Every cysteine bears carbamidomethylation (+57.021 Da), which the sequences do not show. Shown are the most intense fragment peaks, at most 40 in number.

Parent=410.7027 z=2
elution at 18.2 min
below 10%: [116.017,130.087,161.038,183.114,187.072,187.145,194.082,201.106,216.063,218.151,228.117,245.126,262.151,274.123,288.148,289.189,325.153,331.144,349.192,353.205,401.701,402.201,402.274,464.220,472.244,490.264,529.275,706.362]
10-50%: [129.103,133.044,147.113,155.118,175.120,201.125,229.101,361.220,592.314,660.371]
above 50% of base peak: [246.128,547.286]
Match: CLGEVSR (99%)
Chemical formula: C32H57N11O12S | Precursor mass error: -0.0 ppm | Backbone bonds with an ion: 6 of 6 | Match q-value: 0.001 | From protein: Anamorsin homolog (Mp_5g14280, A0AAF6BI97) | Neutral mass: 819.391 Da | Specificity: one end was not made by the enzyme | Residues whose order the peaks leave open: none
Identified fragments: 133.044 a1, 175.120 y1, 187.072 internal GE, 245.126 y2-NH3, 246.128 a2, 262.151 y2, 274.123 b2, 331.144 b3, 361.220 y3, 401.701 precursor-H2O^2, 490.264 y4, 529.275 y5-H2O, 547.286 y5, 660.371 y6

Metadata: Sample species: Marchantia polymorpha. Enzyme: trypsin. Instrument: Q Exactive, HCD.